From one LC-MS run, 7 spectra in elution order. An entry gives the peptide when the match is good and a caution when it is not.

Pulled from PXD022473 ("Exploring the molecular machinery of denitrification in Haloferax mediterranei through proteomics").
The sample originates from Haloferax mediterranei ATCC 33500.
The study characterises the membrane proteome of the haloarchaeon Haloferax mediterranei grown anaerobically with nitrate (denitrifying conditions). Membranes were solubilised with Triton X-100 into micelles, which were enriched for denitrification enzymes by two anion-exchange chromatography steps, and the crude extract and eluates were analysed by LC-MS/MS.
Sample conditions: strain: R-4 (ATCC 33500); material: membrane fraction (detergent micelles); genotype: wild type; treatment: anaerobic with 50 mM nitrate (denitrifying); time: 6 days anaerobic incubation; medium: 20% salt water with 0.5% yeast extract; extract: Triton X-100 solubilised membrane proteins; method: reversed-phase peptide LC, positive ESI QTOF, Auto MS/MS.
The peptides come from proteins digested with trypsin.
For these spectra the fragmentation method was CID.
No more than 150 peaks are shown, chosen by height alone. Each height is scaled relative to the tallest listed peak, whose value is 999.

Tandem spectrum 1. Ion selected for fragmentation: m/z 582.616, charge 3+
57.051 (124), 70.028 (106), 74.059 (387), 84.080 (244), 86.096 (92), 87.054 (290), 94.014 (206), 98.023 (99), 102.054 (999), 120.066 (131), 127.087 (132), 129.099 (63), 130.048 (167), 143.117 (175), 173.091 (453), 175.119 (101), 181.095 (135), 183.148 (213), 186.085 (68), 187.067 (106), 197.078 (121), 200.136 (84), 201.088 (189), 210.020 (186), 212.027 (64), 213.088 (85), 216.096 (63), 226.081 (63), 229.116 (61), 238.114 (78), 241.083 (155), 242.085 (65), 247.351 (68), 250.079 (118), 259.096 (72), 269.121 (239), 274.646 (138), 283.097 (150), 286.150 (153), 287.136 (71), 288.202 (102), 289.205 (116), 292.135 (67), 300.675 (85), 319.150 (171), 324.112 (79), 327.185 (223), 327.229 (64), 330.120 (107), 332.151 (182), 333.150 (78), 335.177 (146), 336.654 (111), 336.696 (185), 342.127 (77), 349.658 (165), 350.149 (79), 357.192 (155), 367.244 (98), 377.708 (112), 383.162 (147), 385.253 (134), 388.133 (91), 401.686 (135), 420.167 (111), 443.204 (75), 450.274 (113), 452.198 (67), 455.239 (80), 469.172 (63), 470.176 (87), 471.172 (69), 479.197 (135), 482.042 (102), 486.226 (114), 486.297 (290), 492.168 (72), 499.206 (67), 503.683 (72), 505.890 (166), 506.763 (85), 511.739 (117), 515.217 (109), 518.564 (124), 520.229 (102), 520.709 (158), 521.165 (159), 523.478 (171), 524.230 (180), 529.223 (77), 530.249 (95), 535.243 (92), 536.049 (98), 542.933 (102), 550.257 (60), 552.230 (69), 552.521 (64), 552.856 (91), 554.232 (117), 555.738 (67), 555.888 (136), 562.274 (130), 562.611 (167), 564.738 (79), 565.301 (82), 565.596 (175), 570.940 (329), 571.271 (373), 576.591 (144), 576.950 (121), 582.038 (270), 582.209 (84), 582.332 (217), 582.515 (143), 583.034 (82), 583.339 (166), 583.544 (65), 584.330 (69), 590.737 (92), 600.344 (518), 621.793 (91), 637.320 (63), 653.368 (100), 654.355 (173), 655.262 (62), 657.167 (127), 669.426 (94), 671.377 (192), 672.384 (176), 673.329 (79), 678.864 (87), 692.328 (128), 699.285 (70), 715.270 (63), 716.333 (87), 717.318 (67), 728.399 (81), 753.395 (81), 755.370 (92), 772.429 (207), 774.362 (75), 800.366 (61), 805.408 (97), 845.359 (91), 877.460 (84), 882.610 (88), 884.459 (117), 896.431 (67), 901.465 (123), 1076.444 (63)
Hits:
#1 AENK[Carbamyl]TEEETANTPIR - 0.85
#2 [Carbamyl]-AENKTEEETANTPIR - 0.05
The fragments leave the site open.
Matched intensity: 32%
Fragment matches (top candidate): 175.12 y1 +R, 288.20 y2 +I, 385.25 y3 +P, 486.30 y4 +T, 600.34 y5 +N, 300.68 y5^2, 671.38 y6 +A, 772.43 y7 +T, 901.47 y8 +E, 201.09 b2 +AE, 486.23 b4 +NK[Carbamyl], 716.33 b6 +TE, 845.36 b7 +E, 367.24 y3-H2O, 653.37 y6-H2O, 654.36 y6-NH3, 327.19 y6-H2O^2, 377.71 y7-H2O^2, 884.46 y8-NH3, 506.76 y9-H2O^2, 621.79 y11-H2O^2, 699.29 b6-NH3, 349.66 b6-H2O^2, 350.15 b6-NH3^2, 479.20 b8-NH3^2, 529.22 b9-H2O^2, 564.74 b10-H2O^2, 173.09 a2, 287.14 a3, 576.95 precursor-NH3^3, 388.13 int EEE, 74.06 immonium T, 86.10 immonium L/I, 87.05 immonium N, 102.05 immonium E

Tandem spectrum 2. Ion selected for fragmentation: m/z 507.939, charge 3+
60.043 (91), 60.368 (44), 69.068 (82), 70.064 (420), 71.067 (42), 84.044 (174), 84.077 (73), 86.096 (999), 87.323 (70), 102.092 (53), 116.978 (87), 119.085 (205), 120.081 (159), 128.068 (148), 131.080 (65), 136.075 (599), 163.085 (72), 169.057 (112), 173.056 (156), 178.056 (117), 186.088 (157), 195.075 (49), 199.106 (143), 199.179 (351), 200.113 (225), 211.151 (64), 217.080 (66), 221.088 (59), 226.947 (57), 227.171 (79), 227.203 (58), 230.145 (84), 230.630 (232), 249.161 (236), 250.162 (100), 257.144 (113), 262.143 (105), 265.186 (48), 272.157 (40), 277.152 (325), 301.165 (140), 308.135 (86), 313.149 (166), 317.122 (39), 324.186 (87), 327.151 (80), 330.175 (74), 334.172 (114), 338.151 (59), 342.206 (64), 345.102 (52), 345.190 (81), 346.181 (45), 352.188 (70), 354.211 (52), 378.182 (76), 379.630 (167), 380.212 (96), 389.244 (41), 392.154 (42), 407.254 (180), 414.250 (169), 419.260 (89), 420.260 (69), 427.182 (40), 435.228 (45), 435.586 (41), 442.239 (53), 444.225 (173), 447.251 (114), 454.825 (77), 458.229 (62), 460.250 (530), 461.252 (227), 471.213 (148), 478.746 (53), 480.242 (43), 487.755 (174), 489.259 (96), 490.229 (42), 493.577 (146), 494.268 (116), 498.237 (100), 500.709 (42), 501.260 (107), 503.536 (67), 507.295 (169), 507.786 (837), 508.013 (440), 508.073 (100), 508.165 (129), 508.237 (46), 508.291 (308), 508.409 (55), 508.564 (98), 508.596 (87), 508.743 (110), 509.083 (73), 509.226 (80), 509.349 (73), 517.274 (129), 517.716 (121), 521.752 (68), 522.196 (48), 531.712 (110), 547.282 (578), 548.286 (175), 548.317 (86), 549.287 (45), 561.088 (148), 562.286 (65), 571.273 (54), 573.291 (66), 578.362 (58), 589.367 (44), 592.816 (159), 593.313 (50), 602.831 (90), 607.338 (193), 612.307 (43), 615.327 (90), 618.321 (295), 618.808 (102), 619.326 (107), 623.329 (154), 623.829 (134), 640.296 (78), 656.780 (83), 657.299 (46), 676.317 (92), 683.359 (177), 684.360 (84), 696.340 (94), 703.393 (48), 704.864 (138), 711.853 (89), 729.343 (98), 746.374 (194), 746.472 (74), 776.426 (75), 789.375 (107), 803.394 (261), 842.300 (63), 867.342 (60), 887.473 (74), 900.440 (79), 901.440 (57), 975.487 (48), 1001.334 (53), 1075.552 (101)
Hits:
#1 IYGLTK[Carbamyl]GQASPTSR - 0.85
Matched intensity: 41%
Fragment matches: 460.25 y4, 230.63 y4^2, 547.28 y5 +S, 618.32 y6 +A, 746.37 y7 +Q, 803.39 y8 +G, 487.76 y9^2 +K[Carbamyl], 1075.55 y10 +T, 623.33 y12^2 +GL, 704.86 y13^2 +Y, 277.15 b2 +IY, 334.17 b3 +G, 447.25 b4 +L, 548.32 b5 +T, 776.43 b7 +K[Carbamyl]G, 345.19 y3-H2O, 442.24 y4-H2O, 729.34 y7-NH3, 478.75 y9-H2O^2, 696.34 y13-NH3^2, 380.21 b7-NH3^2, 887.47 b8-NH3, 444.23 b8-NH3^2, 249.16 a2, 186.09 int GQ, 199.11 int PT, 272.16 int GLT, 330.18 int TK[Carbamyl]G, 60.04 immonium S, 70.06 immonium P, 84.04 immonium Q-NH3, 86.10 immonium L/I, 136.08 immonium Y, 71.07 immonium P M+1, 250.16 a2 M+1, 461.25 y4 M+1, 548.29 y5 M+1, 549.29 y5 M+2, 619.33 y6 M+1, 623.83 y12^2 M+1

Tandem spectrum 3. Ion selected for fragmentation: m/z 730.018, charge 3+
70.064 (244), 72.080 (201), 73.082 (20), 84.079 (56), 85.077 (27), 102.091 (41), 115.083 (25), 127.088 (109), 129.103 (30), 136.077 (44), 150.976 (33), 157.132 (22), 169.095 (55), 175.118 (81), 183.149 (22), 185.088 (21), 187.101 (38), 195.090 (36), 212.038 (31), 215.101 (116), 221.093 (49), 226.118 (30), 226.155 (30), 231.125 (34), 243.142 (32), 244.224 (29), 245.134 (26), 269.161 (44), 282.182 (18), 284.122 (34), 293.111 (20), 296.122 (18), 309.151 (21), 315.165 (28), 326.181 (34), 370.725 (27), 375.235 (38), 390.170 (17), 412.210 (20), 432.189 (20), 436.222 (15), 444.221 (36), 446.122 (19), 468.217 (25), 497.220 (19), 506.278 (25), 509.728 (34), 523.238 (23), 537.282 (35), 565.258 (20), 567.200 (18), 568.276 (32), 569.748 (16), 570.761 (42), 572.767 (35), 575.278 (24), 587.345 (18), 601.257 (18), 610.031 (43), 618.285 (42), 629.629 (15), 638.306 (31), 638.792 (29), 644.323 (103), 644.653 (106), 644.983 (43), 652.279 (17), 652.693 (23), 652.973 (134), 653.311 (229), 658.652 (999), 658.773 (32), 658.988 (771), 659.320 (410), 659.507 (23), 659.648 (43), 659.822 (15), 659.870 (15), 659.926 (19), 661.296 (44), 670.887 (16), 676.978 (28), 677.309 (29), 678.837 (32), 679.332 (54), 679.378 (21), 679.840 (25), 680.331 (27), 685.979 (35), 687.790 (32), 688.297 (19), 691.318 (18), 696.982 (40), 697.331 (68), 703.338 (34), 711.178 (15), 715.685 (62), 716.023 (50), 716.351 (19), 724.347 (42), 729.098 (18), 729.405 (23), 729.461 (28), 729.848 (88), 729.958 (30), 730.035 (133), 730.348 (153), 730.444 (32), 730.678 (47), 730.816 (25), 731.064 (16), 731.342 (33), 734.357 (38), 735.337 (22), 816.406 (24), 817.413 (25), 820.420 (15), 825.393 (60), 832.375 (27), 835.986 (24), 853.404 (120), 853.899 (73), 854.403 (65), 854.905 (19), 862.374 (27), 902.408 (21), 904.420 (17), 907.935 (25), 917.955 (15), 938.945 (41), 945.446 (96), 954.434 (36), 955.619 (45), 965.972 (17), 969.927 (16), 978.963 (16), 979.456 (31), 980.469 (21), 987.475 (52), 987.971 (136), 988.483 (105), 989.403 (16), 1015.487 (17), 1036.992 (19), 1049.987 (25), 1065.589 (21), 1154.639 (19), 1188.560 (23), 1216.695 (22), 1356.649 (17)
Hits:
#1 VDPK[Carbamyl]GYEPADKEYFMTVR - 0.90
Matched intensity: 49%
Fragment matches: 175.12 y1 +R, 375.24 y3 +TV, 506.28 y4 +M, 816.41 y6 +YF, 945.45 y7 +E, 537.28 y8^2 +K, 1188.56 y9 +D, 1356.65 y11 +PA, 678.84 y11^2, 853.40 y14^2 +GYE, 938.95 y15^2 +K[Carbamyl], 987.48 y16^2 +P, 658.65 y16^3, 215.10 b2 +VD, 703.34 b6, 832.38 b7 +E, 734.36 y12-H2O^2, 978.96 y16-NH3^2, 724.35 precursor-NH3^3, 284.12 int PAD, 315.17 int ADK, 326.18 int PK[Carbamyl]G, 568.28 int KEYF, 618.29 int PK[Carbamyl]GYE, 70.06 immonium P, 72.08 immonium V, 84.08 immonium K-NH3, 136.08 immonium Y, 73.08 immonium V M+1, 658.99 y16^3 M+1, 659.32 y16^3 M+2, 817.41 y6 M+1, 853.90 y14^2 M+1, 854.40 y14^2 M+2, 854.91 y14^2 M+3, 979.46 y16-NH3^2 M+1

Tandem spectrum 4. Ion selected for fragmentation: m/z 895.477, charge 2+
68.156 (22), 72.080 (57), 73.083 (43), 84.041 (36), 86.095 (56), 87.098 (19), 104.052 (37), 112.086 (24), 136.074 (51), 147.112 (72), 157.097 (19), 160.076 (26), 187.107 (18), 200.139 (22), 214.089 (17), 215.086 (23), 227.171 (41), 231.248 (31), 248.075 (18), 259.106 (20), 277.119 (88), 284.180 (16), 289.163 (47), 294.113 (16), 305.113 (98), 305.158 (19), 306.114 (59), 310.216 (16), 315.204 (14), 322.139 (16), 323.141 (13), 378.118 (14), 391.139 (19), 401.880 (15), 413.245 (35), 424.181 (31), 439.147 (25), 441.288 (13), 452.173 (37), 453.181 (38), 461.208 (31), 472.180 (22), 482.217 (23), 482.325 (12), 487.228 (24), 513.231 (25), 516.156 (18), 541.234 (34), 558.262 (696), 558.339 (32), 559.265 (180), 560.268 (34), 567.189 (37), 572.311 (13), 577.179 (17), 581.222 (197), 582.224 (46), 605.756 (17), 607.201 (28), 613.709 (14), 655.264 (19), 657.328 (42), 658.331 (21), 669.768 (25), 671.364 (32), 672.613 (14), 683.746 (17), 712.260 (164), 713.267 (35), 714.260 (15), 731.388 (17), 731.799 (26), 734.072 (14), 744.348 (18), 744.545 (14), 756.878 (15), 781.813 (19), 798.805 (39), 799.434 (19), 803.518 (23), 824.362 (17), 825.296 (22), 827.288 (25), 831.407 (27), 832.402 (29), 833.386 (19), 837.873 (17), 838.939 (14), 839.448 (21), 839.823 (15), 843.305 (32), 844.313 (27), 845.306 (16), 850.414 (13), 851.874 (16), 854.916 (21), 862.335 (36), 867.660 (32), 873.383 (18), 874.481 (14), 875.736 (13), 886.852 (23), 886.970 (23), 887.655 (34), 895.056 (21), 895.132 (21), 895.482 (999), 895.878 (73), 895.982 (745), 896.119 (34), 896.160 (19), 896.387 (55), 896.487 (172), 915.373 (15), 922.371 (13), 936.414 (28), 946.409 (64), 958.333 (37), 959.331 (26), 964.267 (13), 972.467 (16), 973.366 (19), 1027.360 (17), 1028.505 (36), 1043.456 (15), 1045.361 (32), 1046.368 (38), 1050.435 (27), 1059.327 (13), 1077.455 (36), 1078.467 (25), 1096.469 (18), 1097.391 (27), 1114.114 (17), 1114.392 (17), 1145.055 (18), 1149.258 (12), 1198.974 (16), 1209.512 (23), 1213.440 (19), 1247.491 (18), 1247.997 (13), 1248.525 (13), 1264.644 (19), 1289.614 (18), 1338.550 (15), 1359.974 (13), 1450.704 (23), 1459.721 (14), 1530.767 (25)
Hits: unknown

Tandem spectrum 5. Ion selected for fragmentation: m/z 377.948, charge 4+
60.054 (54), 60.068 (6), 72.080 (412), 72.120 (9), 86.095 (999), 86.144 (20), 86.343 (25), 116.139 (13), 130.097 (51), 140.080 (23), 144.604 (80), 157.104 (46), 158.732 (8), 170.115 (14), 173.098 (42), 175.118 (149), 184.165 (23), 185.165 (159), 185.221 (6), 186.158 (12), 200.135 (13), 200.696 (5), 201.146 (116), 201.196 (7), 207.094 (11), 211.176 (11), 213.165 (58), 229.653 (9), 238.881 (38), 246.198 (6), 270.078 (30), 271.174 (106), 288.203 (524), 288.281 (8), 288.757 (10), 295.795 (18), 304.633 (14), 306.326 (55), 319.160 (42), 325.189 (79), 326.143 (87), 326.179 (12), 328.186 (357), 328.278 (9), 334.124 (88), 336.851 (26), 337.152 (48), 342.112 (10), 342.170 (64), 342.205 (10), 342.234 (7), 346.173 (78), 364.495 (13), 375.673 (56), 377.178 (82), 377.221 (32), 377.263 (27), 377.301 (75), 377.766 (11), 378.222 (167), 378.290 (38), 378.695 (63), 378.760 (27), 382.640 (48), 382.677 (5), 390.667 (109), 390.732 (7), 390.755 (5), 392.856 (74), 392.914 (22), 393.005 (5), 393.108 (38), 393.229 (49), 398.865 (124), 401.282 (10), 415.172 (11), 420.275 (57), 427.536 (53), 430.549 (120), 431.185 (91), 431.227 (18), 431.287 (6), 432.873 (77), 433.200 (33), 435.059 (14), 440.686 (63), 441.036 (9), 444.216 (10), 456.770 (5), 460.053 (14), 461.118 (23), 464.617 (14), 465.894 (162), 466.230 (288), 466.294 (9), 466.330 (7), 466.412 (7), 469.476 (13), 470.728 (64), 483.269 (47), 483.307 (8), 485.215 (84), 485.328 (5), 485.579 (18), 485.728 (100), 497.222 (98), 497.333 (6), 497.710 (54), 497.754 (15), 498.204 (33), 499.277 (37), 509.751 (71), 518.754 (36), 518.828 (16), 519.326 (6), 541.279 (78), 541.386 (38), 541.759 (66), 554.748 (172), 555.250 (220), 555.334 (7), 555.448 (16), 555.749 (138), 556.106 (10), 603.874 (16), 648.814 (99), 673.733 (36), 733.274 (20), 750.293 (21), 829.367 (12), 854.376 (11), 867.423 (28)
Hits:
#1 LVDVISDVNDLIR and a potassium ion in place of a proton (+37.956 Da), position not fixed by the fragments - 0.90
Fragment matches: 175.12 y1 +R, 288.20 y2 +I, 144.60 y2^2, 401.28 y3 +L, 201.15 y3^2, 485.22 y8^2, 541.76 y9^2 +I, 648.81 y11^2 +DV, 328.19 b3 +LVD, 271.17 y2-NH3, 499.28 y4-NH3, 433.20 y7-NH3^2, 185.17 a2, 72.08 immonium V, 86.10 immonium L/I

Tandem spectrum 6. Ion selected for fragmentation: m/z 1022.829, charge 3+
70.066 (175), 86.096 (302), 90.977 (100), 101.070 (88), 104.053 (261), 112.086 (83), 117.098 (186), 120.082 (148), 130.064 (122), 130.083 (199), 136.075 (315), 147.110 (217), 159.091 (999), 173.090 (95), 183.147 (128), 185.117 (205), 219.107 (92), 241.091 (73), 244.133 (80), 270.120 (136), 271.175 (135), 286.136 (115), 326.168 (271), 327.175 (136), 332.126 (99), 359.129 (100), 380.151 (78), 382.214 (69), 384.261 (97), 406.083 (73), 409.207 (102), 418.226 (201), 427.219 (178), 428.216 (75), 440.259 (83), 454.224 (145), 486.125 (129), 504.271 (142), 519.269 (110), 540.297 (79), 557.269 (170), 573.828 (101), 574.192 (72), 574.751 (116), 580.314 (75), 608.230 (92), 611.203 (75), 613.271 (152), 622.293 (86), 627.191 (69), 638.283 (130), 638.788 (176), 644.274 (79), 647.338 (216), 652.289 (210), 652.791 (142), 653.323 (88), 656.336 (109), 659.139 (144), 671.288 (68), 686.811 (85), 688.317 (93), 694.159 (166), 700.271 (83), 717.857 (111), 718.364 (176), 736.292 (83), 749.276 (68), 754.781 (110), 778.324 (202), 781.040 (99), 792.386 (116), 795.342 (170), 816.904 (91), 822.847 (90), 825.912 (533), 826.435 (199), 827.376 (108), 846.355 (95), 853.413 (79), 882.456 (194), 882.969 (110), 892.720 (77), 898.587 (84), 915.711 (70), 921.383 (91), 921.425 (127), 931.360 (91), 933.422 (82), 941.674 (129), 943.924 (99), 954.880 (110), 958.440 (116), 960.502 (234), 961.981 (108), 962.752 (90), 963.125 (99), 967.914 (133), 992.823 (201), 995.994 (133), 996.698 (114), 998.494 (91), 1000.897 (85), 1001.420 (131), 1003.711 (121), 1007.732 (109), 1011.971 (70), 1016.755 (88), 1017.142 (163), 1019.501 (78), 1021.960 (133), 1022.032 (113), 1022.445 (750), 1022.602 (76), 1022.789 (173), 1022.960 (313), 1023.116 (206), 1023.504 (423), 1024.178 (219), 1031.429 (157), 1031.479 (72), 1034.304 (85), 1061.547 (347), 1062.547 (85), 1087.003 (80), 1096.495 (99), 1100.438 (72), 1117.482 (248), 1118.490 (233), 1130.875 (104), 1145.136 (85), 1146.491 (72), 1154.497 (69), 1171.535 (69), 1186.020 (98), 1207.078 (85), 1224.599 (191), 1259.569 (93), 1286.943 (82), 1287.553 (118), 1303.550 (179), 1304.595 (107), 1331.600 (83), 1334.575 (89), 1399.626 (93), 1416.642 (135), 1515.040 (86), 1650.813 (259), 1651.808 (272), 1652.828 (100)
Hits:
#1 VK[Carbamyl]QGAEMSDQWLPLDTYTELAQTDGVK - 0.30
#2 [Carbamyl]-VKQGAEMSDQWLPLDTYTELAQTDGVK - 0.05
The fragments leave the site open.
Fragment matches (top candidate): 147.11 y1 +K, 418.23 y4 +DGV, 519.27 y5 +T, 647.34 y6 +Q, 718.36 y7 +A, 960.50 y9 +EL, 1061.55 y10 +T, 1224.60 y11 +Y, 1650.81 y15, 825.91 y15^2, 882.46 y16^2 +L, 271.18 b2 +VK[Carbamyl], 656.34 b6, 1117.48 b10, 1303.55 b11 +W, 652.29 b11^2, 1416.64 b12 +L, 130.08 y1-NH3, 816.90 y15-H2O^2, 1399.63 b12-NH3, 1017.14 precursor-NH3^3, 326.17 int PLD, 332.13 int AEM, 427.22 int PLDT, 70.07 immonium P, 86.10 immonium L/I, 101.07 immonium Q, 104.05 immonium M, 136.08 immonium Y, 159.09 immonium W, 327.18 int PLD M+1, 652.79 b11^2 M+1, 1062.55 y10 M+1, 1118.49 b10 M+1, 1651.81 y15 M+1

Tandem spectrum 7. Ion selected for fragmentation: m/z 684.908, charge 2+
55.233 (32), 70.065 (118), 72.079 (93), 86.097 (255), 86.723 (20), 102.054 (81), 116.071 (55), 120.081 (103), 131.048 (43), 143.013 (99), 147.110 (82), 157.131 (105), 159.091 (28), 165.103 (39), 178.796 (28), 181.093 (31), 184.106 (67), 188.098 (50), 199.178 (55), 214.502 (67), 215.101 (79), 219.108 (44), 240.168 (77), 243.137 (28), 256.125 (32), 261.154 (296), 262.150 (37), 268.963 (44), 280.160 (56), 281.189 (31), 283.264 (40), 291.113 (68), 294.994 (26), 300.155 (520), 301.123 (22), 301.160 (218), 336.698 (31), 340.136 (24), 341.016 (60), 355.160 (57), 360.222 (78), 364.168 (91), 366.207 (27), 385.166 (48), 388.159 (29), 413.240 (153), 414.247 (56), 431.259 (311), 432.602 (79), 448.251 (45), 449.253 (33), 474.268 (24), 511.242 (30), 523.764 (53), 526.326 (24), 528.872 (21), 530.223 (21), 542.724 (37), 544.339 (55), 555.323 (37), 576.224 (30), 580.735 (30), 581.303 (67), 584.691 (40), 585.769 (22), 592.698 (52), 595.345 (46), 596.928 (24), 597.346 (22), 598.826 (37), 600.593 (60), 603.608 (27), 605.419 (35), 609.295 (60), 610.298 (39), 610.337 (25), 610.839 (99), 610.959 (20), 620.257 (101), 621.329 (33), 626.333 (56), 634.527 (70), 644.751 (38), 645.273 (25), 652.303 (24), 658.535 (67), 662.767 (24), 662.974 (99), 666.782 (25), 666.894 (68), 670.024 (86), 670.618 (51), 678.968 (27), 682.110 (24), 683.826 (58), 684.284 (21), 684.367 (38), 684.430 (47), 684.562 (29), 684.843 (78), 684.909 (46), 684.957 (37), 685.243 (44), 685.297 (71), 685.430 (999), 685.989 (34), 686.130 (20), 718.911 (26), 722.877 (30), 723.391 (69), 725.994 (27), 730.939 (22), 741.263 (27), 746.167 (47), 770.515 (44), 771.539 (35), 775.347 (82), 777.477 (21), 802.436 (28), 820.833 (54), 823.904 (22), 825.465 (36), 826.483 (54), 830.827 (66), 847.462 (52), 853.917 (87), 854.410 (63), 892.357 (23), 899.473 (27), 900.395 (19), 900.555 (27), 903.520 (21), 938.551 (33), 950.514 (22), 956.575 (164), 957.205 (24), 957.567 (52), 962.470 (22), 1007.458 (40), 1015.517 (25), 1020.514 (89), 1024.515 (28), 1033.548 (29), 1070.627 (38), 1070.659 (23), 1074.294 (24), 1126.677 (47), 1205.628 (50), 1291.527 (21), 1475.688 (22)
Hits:
#1 [Formyl]-TLGIGELIIAVNK - 0.85
Matched intensity: 28%
Fragment matches: 147.11 y1 +K, 261.15 y2 +N, 360.22 y3 +V, 431.26 y4 +A, 544.34 y5 +I, 770.52 y7 +LI, 956.58 y9 +GE, 1126.68 y11 +GI, 243.14 b2 +[Formyl]-TL, 300.16 b3 +G, 413.24 b4 +I, 825.47 b8, 938.55 b9 +I, 526.33 y10-H2O^2, 555.32 y11-NH3^2, 102.05 a1, 684.91 precursor^2, 72.08 immonium V, 86.10 immonium L/I, 301.16 b3 M+1, 414.25 b4 M+1